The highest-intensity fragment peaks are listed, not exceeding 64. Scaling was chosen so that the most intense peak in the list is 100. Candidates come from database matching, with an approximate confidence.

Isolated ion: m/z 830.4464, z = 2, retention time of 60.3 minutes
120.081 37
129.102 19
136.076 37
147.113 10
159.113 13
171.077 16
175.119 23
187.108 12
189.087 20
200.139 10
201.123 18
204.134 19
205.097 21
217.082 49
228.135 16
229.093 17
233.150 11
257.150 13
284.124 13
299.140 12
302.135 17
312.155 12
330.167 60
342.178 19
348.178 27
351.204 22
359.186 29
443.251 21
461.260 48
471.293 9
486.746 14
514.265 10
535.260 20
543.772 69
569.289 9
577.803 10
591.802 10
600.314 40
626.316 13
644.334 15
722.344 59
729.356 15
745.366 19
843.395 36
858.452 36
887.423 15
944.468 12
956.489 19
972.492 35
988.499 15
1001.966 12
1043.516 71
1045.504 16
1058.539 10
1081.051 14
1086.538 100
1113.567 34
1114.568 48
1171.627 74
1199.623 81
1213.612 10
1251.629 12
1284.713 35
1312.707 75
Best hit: AMRPSTTLNNILN[+0.9840]TL, 90%; alternatively AMRPSTTLNNILNTL at M+1, 10%
PTMs: deamidation on N13
Molecular formula: C70H122N20O24S
Theoretical neutral mass: 1658.8662 Da
Precursor error: +7.3 ppm
Backbone bonds with an ion: 8 of 14
Order not fixed by the main ion series: A1-R3, P4-T7, T14-L15
Explained peaks under the best match:
120.081 37 unknown
129.102 19 unknown
136.076 37 unknown
147.113 10 unknown
159.113 13 unknown
171.077 16 internal ST-H2O
175.119 23 unknown
187.108 12 unknown
189.087 20 internal ST
200.139 10 internal LN-CO
201.123 18 unknown
204.134 19 unknown
205.097 21 unknown
217.082 49 internal N[+0.9840]T
228.135 16 internal LN
229.093 17 internal NN
233.150 11 y2
257.150 13 unknown
284.124 13 unknown
299.140 12 unknown
302.135 17 unknown
312.155 12 unknown
330.167 60 y3-H2O
342.178 19 internal LNN
348.178 27 y3
351.204 22 unknown
359.186 29 b3
443.251 21 y4-H2O
461.260 48 y4
471.293 9 unknown
486.746 14 b9^2+
514.265 10 unknown
535.260 20 b10-NH3^2+
543.772 69 b10^2+
569.289 9 unknown
577.803 10 unknown
591.802 10 b11-NH3^2+
600.314 40 b11^2+
626.316 13 unknown
644.334 15 unknown
722.344 59 unknown
729.356 15 unknown
745.366 19 b7
843.395 36 unknown
858.452 36 b8
887.423 15 unknown
944.468 12 unknown
956.489 19 unknown
972.492 35 b9
988.499 15 unknown
1001.966 12 unknown
1043.516 71 unknown
1045.504 16 unknown
1058.539 10 a10
1081.051 14 unknown
1086.538 100 b10
1113.567 34 unknown
1114.568 48 unknown
1171.627 74 a11
1199.623 81 b11
1213.612 10 unknown
1251.629 12 unknown
1284.713 35 a12
1312.707 75 b12

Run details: The sample was sourced from Maribacter sp. MAR_2009_72. Recorded for this sample: strain: MAR_2009_72 (DSM 29384); material: cells; medium: HaHa_100V with 0.3 g/L casamino acids; treatment: galactose; dose: 2 g/L; time: harvest at OD600 0.25. Enzyme: trypsin. Instrument used: Q Exactive HF. Fragmentation used: HCD.